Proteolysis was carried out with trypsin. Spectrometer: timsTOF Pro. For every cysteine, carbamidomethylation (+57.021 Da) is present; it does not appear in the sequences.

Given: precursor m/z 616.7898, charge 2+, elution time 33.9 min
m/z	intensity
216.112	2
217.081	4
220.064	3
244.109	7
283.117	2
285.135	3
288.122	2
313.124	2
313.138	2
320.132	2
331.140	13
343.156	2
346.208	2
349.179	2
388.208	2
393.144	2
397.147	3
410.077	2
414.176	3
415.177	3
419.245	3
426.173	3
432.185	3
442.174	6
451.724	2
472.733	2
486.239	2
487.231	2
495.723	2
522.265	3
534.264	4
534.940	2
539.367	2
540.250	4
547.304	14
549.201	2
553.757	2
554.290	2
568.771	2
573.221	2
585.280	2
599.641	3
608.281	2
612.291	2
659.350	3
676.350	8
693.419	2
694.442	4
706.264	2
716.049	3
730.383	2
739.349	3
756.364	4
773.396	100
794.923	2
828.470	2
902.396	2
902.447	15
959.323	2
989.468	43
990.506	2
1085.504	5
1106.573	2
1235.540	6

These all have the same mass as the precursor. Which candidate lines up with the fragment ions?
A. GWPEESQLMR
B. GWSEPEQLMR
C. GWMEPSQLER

The answer is B.

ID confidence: almost certain, 99%
Peaks accounted for: a2 at 216.11; int. SE at 217.08; b2 at 244.11; b3-H2O at 313.12; b3 at 331.14; y3 at 419.25; b4-H2O at 442.17; y7 2+ at 451.72; y8-H2O 2+ at 486.24; y4 at 547.30; precursor-NH3 2+ at 608.28; y5 at 676.35; y6-NH3 at 756.36; y6 at 773.40; y7 at 902.45; y8 at 989.47